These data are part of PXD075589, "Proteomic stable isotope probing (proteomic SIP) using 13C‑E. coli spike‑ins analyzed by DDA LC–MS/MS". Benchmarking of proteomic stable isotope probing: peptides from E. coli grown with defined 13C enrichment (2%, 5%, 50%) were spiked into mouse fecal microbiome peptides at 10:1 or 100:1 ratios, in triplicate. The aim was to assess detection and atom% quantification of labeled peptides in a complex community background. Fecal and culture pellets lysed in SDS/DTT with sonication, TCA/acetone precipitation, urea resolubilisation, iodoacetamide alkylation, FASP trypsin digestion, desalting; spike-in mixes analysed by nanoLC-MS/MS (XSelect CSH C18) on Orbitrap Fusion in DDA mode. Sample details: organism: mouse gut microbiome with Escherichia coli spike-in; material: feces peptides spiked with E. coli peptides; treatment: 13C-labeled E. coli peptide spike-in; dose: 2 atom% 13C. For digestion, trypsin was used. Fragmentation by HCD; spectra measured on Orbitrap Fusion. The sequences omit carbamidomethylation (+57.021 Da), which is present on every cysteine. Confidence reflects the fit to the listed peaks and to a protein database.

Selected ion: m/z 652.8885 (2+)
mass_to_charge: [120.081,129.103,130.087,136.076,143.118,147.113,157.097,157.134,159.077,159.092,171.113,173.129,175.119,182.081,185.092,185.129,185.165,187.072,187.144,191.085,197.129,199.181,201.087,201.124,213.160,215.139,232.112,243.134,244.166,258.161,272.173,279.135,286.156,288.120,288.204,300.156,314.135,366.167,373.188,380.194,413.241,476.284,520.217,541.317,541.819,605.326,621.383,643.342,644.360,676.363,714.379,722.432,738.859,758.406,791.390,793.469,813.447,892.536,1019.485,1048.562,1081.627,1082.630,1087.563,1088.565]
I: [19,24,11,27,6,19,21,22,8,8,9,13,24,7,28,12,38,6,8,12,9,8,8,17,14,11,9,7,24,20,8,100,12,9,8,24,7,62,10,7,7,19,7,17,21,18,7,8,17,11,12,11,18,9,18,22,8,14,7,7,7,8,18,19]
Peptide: LGELVATHVIPR (very likely, 90%)
Modifications: none | Formula: C59H101N17O16 | Error: +0.9 ppm | Explained intensity: 13% | Bonds covered: 8 of 11 | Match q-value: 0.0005 | Neutral mass: 1303.762 Da | Residues whose order the peaks leave open: L1-G2, H8-I10
Annotation: 143.118 a2, 171.113 b2, 175.119 y1, 272.173 y2, 300.156 b3, 413.241 b4, 621.383 y5, 722.432 y6, 793.469 y7, 892.536 y8